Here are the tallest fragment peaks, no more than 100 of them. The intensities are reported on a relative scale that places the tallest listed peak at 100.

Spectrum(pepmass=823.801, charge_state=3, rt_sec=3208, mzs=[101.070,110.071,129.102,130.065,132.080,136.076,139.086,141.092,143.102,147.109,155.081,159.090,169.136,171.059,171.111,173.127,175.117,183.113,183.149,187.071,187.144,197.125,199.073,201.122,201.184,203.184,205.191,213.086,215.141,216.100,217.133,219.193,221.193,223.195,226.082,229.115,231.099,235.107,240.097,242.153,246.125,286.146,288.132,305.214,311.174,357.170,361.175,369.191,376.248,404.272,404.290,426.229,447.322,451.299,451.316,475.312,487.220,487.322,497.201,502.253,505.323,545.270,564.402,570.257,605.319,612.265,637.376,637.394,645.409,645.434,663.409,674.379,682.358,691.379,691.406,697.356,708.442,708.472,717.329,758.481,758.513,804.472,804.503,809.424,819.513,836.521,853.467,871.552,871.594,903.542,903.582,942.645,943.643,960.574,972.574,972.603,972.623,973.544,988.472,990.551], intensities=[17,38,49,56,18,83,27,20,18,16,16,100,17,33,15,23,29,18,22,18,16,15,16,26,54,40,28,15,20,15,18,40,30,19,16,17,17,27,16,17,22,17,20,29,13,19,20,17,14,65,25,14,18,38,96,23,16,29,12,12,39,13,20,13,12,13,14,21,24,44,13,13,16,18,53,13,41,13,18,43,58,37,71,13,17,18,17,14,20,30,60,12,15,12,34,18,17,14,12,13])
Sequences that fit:
  [+304.2054]-VTWLVSWTENIQGSIK[+304.2054] [almost certain, 99%]
Modifications: an iTRAQ 8-plex tag on the N-terminus and an iTRAQ 8-plex tag on K16
Elemental formula: C100[13C]14H181N27[15N]2O31
Bond coverage: 8 of 15
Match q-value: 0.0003
Source protein: DNA topoisomerase I (TOP1, A0ABI7ZFF4)
Protein positions: 412-427
Taxon: Felis catus
Order taken from the database: V1-T2, V5-N10, G13-S14
Marked peaks:
101.070	immonium Q
159.090	immonium W
305.214	whole tag
451.316	y(1)
475.312	y(6) 2+
487.322	b(2)-H2O
505.323	b(2)
564.402	y(2)
663.409	a(3)
691.406	b(3)
708.442	y(4)
804.503	b(4)
836.521	y(5)
972.574	b(6)-H2O

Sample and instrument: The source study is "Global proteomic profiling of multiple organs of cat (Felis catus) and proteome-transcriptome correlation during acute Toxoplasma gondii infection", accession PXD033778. The sample material stems from Felis catus. Tissue lysed in urea/thiourea, trypsin digestion, 8-plex iTRAQ labelling, SCX into 20 fractions, nanoLC on C18, TripleTOF 5600 data-dependent acquisition. Recorded for this sample: time: 7 days post-infection. Proteins were subjected to digestion with trypsin. Acquisition instrument: TripleTOF 5600.